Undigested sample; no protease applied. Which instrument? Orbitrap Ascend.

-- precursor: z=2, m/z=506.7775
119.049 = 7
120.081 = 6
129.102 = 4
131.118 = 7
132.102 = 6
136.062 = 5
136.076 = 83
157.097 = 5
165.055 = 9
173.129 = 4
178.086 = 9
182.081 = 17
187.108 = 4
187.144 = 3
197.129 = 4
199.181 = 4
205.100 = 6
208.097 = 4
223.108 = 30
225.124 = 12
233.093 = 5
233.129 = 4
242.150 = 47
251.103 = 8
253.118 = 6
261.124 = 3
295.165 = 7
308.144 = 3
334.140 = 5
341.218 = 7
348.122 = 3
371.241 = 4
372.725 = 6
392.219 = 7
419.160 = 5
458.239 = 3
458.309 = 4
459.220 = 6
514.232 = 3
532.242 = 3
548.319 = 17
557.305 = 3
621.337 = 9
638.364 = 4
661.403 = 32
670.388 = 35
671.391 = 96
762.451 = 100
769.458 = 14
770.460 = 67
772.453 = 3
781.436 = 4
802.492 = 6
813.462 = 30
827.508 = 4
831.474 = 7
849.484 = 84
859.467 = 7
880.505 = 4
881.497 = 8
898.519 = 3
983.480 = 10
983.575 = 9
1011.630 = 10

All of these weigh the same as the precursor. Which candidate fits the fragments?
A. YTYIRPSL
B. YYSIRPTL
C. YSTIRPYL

Answer: C
Count of matched b and y ions: 2 for A, 2 for B and 9 for C.

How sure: very high
Annotated peaks:
m/z 132.102: y1+
m/z 136.076: imm. Y
m/z 223.108: a2+
m/z 233.093: b2-H2O+
m/z 233.129: PY-CO internal
m/z 251.103: b2+
m/z 261.124: PY internal
m/z 295.165: y2+
m/z 334.140: b3-H2O+
m/z 371.241: TIR internal
m/z 372.725: y6-H2O++
m/z 392.219: y3+
m/z 548.319: y4+
m/z 621.337: b5+
m/z 661.403: y5+
m/z 762.451: y6+
m/z 831.474: y7-H2O+
m/z 849.484: y7+
Apparently also in the isolation window: LQVPDRAVL, charge 2, m/z 505.80; its peaks: b2+ 242.150, b3+ 341.218, y4+ 458.309, y6+ 670.388, y7+ 769.458